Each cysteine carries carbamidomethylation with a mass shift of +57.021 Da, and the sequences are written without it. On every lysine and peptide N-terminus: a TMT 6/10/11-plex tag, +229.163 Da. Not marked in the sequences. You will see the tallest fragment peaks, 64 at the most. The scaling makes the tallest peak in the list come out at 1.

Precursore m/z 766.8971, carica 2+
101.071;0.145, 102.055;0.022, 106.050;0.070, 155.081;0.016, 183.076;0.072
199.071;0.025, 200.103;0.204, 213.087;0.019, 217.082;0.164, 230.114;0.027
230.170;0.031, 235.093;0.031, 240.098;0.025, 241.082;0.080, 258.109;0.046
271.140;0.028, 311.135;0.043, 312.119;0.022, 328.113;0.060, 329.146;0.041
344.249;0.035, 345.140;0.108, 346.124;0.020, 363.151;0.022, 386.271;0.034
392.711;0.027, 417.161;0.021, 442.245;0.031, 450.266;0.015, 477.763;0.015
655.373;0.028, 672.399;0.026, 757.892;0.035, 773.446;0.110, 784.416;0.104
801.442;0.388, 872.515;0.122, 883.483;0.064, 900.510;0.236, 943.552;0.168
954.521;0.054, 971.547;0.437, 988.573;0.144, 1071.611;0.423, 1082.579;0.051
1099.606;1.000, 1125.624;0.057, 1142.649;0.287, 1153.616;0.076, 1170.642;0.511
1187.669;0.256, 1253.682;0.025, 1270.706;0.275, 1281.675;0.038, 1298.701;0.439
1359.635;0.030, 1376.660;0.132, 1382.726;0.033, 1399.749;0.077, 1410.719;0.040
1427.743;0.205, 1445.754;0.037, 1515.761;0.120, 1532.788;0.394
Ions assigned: 106.050 is y1 | 235.093 is y2 | 363.151 is y3 | 386.271 is b1 | 672.399 is b4 | 801.442 is b5 | 900.510 is b6 | 971.547 is b7 | 1099.606 is b8 | 1170.642 is b9 | 1298.701 is b10 | 1427.743 is b11 | 217.082 is y2-H2O | 345.140 is y3-H2O | 346.124 is y3-NH3 | 417.161 is y4-NH3 | 655.373 is b4-NH3 | 784.416 is b5-NH3 | 883.483 is b6-NH3 | 442.245 is b6-NH3(2+) | 954.521 is b7-NH3 | 477.763 is b7-NH3(2+) | 1082.579 is b8-NH3 | 1153.616 is b9-NH3 | 1281.675 is b10-NH3 | 1410.719 is b11-NH3 | 773.446 is a5 | 872.515 is a6 | 943.552 is a7 | 1071.611 is a8 | 1142.649 is a9 | 1270.706 is a10 | 1399.749 is a11 | 757.892 is p-H2O(2+) | 1532.788 is p | 200.103 is internal-AQ | 230.114 is internal-QE-CO | 240.098 is internal-QE-H2O | 258.109 is internal-QE | 271.140 is internal-AQA | 311.135 is internal-AQE-H2O | 329.146 is internal-AQE | 101.071 is immonium Q | 102.055 is immonium E | 230.170 is tag ion
Proposed peptides:
  RTGQEVAQAQES (0.99)
PTMs: only the fixed ones
Chemical formula: C59[13C]4H106N19[15N]O24
Mass error: +0.2 ppm
Bond coverage: 9 of 11
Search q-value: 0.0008
Species: Homo sapiens

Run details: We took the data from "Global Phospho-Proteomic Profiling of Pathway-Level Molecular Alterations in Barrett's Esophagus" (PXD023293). This sample is of Homo sapiens origin. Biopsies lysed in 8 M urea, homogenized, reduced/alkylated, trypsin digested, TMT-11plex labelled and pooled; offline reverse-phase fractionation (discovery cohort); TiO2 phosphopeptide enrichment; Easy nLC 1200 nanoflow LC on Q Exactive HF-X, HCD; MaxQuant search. Experimental condition: material: esophageal biopsy; multiplexed: Barrett's esophagus, paired adjacent normal and non-Barrett's control biopsies. The sample was digested using trypsin. MS/MS acquired on Q Exactive HF-X. Fragments with a clear isotope pattern were recalculated as singly charged ions.